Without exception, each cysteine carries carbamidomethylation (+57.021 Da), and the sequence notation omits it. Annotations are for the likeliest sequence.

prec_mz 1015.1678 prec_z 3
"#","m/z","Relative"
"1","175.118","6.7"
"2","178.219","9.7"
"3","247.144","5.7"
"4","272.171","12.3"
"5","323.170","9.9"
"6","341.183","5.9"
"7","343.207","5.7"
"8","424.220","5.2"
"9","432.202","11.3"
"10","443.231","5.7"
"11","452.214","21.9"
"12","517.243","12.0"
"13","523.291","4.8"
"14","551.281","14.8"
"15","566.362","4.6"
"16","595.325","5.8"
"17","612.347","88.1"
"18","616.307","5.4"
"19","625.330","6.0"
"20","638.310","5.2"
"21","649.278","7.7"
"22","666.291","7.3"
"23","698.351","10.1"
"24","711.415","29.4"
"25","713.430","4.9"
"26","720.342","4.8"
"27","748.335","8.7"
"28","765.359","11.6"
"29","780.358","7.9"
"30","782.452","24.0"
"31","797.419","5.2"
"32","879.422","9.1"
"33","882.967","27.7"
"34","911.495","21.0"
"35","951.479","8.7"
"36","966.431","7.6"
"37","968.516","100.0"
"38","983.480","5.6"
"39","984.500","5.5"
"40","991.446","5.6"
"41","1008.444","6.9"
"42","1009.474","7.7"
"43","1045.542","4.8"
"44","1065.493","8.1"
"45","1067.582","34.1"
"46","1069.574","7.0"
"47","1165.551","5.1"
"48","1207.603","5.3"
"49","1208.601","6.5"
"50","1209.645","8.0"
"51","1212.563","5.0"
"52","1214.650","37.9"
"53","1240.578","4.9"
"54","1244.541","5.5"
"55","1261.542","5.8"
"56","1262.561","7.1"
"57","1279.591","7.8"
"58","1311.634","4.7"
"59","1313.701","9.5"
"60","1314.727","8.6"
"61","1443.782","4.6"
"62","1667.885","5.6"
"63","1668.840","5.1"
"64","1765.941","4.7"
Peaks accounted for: 968.52 = y10, 612.35 = y6, 1214.65 = y12, 1067.58 = y11, 711.42 = y7, 882.97 = y17 2+, 782.45 = y8, 452.21 = PPQE internal, 911.50 = y9, 551.28 = PPQEV internal, 272.17 = y2, 765.36 = b7, 698.35 = PPQEVF internal, 323.17 = PPQ internal, 951.48 = y10-NH3, 748.34 = b7-NH3, 666.29 = b6, 1008.44 = b10, 175.12 = y1, 341.18 = PTAA internal, 1261.54 = b13-H2O, 595.33 = y6-NH3, 343.21 = y3, 247.14 = VF internal, 1667.89 = y16
Proposed peptide: MSVYNAVGEGPSSPPQEVFVGEAVPTAAPR [99%]
Mods: none
Calculated monoisotopic mass: 3042.4757 Da
Error: +1.9 ppm
Observed mass: 3042.482 Da
Order not fixed by the main ion series: M1-A6, G8-G10, P11-S13, P15-V18, P25-A27

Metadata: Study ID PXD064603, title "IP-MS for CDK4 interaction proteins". The origin of the sample is Homo sapiens. Proteins were subjected to digestion with trypsin. Mass spectrometer Orbitrap Fusion Lumos, fragmentation HCD.